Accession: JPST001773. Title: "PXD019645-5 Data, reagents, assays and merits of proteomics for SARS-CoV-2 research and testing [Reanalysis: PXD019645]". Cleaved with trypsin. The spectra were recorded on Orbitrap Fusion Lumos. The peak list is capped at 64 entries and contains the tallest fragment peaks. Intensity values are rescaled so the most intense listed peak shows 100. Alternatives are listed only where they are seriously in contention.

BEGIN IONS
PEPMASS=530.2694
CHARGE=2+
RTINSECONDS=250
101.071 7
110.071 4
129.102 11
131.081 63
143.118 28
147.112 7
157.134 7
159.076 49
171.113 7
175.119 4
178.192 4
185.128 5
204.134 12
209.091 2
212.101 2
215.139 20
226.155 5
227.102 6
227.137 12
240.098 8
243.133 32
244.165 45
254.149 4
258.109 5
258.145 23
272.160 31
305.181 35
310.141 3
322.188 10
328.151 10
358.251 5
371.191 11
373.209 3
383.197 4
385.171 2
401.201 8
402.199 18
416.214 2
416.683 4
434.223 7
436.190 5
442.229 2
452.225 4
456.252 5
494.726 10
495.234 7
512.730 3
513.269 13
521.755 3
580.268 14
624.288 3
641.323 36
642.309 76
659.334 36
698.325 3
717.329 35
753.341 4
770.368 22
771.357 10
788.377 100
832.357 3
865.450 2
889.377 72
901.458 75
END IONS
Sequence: SALEQPETGK, 99%
Modified residues: none | Calculated mass: 1058.5244 Da | Bonds covered: 7 of 9 | Observed mass: 1058.524 Da
Ions assigned: Q immonium 101.071, y1-H2O 129.102, a2 131.081, y1 147.112, internal AL-CO 157.134, b2 159.076, internal AL 185.128, y2 204.134, internal PE-H2O 209.091, internal LE-CO 215.139, internal PE 227.102, internal EQ-H2O 240.098, internal LE 243.133, a3 244.165, b3-H2O 254.149, internal EQ 258.109, b3 272.160, y3 305.181, internal PET-H2O 310.141, internal PET 328.151, internal LEQ 371.191, a4 373.209, internal PETG 385.171, b4 401.201, y4-H2O 416.214, y4 434.223, y8-H2O 2+ 442.229, y5-H2O 513.269, precursor-NH3 2+ 521.755, y6-H2O 641.323, y6-NH3 642.309, y6 659.334, y7-H2O 770.368, y7-NH3 771.357, y7 788.377, y8 901.458